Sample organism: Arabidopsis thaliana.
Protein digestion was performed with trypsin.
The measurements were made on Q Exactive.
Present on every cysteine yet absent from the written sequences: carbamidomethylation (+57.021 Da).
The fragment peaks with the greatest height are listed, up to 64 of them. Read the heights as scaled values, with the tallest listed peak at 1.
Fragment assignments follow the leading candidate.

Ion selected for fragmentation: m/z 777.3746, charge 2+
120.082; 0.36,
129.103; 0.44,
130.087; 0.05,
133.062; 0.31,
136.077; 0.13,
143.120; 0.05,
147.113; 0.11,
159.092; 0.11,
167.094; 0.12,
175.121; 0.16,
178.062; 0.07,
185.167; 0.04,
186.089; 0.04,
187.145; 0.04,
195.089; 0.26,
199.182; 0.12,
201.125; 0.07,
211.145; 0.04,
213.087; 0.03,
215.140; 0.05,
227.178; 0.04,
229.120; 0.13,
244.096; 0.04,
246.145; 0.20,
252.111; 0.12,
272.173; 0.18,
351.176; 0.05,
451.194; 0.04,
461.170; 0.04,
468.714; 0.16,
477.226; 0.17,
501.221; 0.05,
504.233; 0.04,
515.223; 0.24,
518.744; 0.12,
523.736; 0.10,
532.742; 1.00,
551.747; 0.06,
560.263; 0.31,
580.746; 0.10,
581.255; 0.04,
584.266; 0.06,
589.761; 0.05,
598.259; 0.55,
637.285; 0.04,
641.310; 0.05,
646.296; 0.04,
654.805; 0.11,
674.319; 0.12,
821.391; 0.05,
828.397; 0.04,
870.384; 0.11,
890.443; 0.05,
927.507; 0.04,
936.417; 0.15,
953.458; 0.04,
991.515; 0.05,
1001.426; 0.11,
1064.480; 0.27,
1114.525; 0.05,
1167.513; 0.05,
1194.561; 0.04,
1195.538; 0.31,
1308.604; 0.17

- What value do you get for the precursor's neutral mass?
  The expression (m/z − 1.00728) × 2 evaluates to 1552.735 Da.

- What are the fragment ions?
  532.74 [b9^2], 598.26 [b10^2], 120.08 [imm F], 133.06 [y1], 1064.48 [b9], 195.09 [b2], 246.15 [y2], 1308.60 [b11], 468.71 [b8^2], 936.42 [b8], 229.12 [y2-NH3], 199.18 [internal LL-CO], 252.11 [b3], 674.32 [b6], 167.09 [a2], 654.81 [b11^2], 159.09 [imm W], 523.74 [b9-H2O^2], 821.39 [b7], 351.18 [b4], 227.18 [internal LL], 244.10 [internal DQ], 646.30 [b11-NH3^2]

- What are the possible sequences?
  GHGVWHFDQMLLN
P(correct): 99%
Other candidates: -

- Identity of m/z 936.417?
  Ion b8 is the peak at m/z 936.417: the first 8 residues (GHGVWHFD), charge 1+.

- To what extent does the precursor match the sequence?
  The m/z calculates to 777.3695, so the error is +6.5 ppm.

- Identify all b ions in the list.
  b2, b3, b4, b6, b7, b8, b9, b10 and b11.

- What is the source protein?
  Ferritin-1, chloroplastic (FER1, Q39101), residues 243 to 255 (not unique: other genes encoding it, 7).